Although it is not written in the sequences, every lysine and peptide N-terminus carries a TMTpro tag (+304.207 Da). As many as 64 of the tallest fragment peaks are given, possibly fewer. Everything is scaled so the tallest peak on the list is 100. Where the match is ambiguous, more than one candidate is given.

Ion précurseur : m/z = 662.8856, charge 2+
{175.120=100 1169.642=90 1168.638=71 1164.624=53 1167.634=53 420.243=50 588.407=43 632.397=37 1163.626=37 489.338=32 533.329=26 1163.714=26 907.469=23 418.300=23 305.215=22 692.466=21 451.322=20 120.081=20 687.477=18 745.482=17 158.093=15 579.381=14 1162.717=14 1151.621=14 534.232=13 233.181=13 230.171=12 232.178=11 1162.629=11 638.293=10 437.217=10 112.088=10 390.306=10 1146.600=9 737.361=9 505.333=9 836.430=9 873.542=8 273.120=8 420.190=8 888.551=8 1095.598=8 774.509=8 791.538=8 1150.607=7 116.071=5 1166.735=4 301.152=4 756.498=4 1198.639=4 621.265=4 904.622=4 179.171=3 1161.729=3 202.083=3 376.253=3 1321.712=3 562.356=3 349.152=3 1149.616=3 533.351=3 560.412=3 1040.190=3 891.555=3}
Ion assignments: 175.120 is y1 +R, 437.217 is y3 +FD, 638.293 is y5 +SN, 737.361 is y6 +V, 836.430 is y7 +V, 907.469 is y8 +A, 418.300 is b1 +L, 489.338 is b2 +A, 588.407 is b3 +V, 687.477 is b4 +V, 774.509 is b5 +S, 888.551 is b6 +N, 158.093 is y1-NH3, 273.120 is y2-NH3, 420.190 is y3-NH3, 534.232 is y4-NH3, 621.265 is y5-NH3, 756.498 is b5-H2O, 390.306 is a1, 560.412 is a3, 301.152 is internal-VSN, 349.152 is internal-SNF, 112.088 is Imm-R-NH3, 120.081 is Imm-F, 305.215 is intact tag
Top candidate: LAVVSNFDR
Conf.: 0.99
Alternatives: none
Formula: C53[13C]7H98N14[15N]2O17
Theoretical neutral mass: 1323.7471 Da
Precursor mass error: +7.2 ppm
Intensity explained: 38%
Bonds covered: 7 of 8
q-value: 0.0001
Protein match: Haloacid dehalogenase-like hydrolase domain-containing protein 3 (Hdhd3, Q9CYW4)
Protein positions: 131-139
Taxon: Mus musculus
Observed mass: 1323.757 Da
Residues whose order the peaks leave open: F7-D8

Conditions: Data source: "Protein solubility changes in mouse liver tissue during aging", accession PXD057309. The specimen is from Mus musculus. Liver fractions run on short gels, in-gel trypsin digestion, TMT 18-plex labelling, pooled, basic pH reverse-phase offline fractionation, nano C18 acidic LC-MS/MS (90 min) in data-dependent HCD mode. Sample conditions: run type: fraction series; material: liver; fraction: 48. Proteins were cut into peptides with trypsin. The mass spectrometer used was Orbitrap Exploris 480, with HCD as the fragmentation method.